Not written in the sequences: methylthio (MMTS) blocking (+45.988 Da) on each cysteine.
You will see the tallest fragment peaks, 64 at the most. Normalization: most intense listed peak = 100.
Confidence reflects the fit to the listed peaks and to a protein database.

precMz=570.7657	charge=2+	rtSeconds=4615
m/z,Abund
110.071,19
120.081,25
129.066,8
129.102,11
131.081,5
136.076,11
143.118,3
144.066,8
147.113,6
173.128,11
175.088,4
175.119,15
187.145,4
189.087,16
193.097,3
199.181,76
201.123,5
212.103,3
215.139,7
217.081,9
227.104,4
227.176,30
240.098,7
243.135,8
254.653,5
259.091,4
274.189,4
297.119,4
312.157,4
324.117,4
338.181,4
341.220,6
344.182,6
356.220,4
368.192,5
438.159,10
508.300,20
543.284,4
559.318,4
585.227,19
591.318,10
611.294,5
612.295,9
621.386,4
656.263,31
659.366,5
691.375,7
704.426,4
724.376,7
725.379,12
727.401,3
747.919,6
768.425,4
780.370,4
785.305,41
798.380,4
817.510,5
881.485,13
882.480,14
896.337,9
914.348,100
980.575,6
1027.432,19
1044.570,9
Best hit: LLEEAFNCR
P(correct): 0.99
Modifications: only the fixed ones
Matched intensity: 55%
Bonds covered: 8 of 8
From protein: Thimet oligopeptidase (Thop1, P24155)
Residues: 239-247
Species: Rattus norvegicus
Precursor neutral mass: 1139.517 Da
Residues the ladder does not order: none
Fragment ions: y1 = 175.12, y2 = 324.12, y3 = 438.16, y4 = 585.23, y5 = 656.26, y6 = 785.31, y7 = 914.35, y8 = 1027.43, b2 = 227.18, b3 = 356.22, y7-H2O = 896.34, a2 = 199.18, internal LE-CO = 215.14, internal LE = 243.14, internal EE = 259.09, F immonium = 120.08

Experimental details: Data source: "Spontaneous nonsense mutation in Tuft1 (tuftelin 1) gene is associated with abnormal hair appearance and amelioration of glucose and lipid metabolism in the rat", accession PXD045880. The sample was taken from Rattus norvegicus. The sample was digested using trypsin. Instrument: Orbitrap Exploris 480, HCD.